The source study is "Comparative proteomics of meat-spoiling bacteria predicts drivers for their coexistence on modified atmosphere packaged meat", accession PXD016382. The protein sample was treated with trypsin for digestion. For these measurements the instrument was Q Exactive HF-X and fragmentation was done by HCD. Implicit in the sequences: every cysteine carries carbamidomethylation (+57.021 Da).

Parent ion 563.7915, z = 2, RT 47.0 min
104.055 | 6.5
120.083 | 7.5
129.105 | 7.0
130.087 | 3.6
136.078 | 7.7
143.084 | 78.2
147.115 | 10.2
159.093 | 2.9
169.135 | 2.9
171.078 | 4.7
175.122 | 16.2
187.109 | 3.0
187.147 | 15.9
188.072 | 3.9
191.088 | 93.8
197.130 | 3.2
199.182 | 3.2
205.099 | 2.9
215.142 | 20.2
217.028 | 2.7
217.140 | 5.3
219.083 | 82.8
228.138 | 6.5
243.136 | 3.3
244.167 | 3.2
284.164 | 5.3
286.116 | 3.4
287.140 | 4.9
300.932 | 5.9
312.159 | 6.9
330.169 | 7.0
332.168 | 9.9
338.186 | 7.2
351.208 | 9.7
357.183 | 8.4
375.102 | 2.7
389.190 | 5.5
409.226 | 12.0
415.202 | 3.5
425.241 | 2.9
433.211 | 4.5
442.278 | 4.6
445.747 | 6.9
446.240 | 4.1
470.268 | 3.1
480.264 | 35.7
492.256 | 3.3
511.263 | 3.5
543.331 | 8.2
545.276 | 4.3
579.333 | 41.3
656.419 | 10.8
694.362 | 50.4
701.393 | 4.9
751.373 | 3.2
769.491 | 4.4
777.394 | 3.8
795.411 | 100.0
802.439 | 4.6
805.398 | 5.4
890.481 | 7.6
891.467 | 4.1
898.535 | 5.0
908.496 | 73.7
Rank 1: SMLTDVAAYR
ID confidence: 99%
Mods: none
Theoretical neutral mass: 1125.5488 Da
Intensity explained: 79%
Bonds covered: 8 of 9
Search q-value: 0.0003
Source protein: PF03932 family protein CutC (cutC, A0A1D2LQ14)
Organism: Brochothrix thermosphacta
Neutral mass: 1125.568 Da
Peak annotations: y1 at 175.122, y2 at 338.186, y3 at 409.226, y4 at 480.264, y5 at 579.333, y6 at 694.362, y7 at 795.411, y8 at 908.496, b2 at 219.083, b3 at 332.168, y7-H2O at 777.394, y8-H2O at 890.481, y8-NH3 at 891.467, y8-H2O++ at 445.747, y8-NH3++ at 446.240, y9-H2O++ at 511.263, a2 at 191.088, int(AA) at 143.084, int(LT-CO) at 187.147, int(LT-H2O) at 197.130, int(LT) at 215.142, int(LTD-H2O) at 312.159, int(LTD) at 330.169, int(DVAA) at 357.183, imm(M) at 104.055, imm(Y) at 136.078